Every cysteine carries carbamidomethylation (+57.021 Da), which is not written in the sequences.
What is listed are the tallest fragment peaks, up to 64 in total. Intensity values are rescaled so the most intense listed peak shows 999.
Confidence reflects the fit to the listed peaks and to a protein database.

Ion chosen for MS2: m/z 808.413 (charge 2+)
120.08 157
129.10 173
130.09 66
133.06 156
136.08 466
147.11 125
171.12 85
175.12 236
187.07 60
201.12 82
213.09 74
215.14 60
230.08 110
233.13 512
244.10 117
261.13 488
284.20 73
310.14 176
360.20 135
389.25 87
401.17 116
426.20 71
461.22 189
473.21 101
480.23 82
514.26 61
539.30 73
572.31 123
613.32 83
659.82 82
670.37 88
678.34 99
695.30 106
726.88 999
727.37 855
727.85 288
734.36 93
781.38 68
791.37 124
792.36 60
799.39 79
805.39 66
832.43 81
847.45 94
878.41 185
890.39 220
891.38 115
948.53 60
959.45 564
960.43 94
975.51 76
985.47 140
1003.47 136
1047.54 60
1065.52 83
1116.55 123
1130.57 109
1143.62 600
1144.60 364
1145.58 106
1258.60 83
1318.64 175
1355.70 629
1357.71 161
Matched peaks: 136.08 -> immonium Y | 175.12 -> y1 | 213.09 -> internal-PD | 215.14 -> internal-LT | 233.13 -> a2 | 261.13 -> b2 | 310.14 -> internal-PPD | 389.25 -> y3 | 473.21 -> b4 | 572.31 -> y10^2 | 678.34 -> y12^2 | 726.88 -> y13^2 | 734.36 -> y6 | 799.39 -> prec-H2O^2 | 847.45 -> y7 | 975.51 -> y8 | 1143.62 -> y10 | 1258.60 -> y11 | 1355.70 -> y12
Leading candidate: YPPDPAQLTEDITR (0.99)
Modifications: none | Bond coverage: 9 of 13 | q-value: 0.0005 | Cleavage: one end was not made by the enzyme

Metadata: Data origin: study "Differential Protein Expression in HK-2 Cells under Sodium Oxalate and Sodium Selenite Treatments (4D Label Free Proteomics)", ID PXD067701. This sample is of Homo sapiens origin. Proteins were digested with trypsin. Recorded with HCD fragmentation (instrument: Q Exactive).